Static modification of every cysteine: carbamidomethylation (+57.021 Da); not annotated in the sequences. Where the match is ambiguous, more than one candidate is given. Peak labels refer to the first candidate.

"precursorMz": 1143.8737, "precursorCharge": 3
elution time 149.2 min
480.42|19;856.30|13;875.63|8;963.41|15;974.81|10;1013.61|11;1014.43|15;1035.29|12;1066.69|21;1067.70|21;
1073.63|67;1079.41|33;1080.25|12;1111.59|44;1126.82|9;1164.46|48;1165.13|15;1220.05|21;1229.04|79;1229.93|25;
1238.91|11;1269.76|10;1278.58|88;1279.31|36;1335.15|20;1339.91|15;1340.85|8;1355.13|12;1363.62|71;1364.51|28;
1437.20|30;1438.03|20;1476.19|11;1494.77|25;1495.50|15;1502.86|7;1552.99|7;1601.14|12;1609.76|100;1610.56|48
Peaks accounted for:
480.42,y4
963.41,y17(2+)
1014.43,y18(2+)
1079.41,y19(2+)
1164.46,y21(2+)
1229.04,y22(2+)
1278.58,y23(2+)
1335.15,y24(2+)
1363.62,y25(2+)
1437.20,y26(2+)
1494.77,y27(2+)
1035.29,y28(3+)
1073.63,y29(3+)
1220.05,y22-18(2+)
1269.76,y23-18(2+)
856.30,y15(2+) or b8-18
1355.13,y25-17(2+) or y25-18(2+)
Interpretation: VLNDDFGLVEGLMTTIHAYTGDQN(deam)TQDAPHR
Confidence in the match: outside chance
Runners-up: VLNDDFGLVEGLMTTIHAYTGDQNTQ(deam)DAPHR, outside chance; VLNDDFGLVEGLMTTIHAYTGDQ(deam)NTQDAPHR, outside chance
Neutral mass: 3428.599 Da

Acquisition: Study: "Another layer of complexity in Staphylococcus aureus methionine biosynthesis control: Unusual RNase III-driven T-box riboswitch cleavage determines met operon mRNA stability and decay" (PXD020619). The sample is from Staphylococcus aureus subsp. aureus str. Newman. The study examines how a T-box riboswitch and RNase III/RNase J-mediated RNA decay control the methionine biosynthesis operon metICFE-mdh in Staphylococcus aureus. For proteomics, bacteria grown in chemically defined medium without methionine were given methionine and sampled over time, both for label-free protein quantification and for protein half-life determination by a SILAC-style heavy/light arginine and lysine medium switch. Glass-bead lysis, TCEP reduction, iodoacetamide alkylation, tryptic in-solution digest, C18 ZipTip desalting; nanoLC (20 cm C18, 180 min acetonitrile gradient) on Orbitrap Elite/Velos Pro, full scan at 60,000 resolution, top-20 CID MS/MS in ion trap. Recorded for this sample: strain: Newman; material: cells; medium: chemically defined medium without methionine; treatment: methionine addition after methionine deprivation; dose: 10 mM methionine; time: 60 min after methionine addition; method: Orbitrap Elite, label-free. Digestion of the proteins employed trypsin. Acquired with CID fragmentation. Fragment tolerance: 0.5 m/z.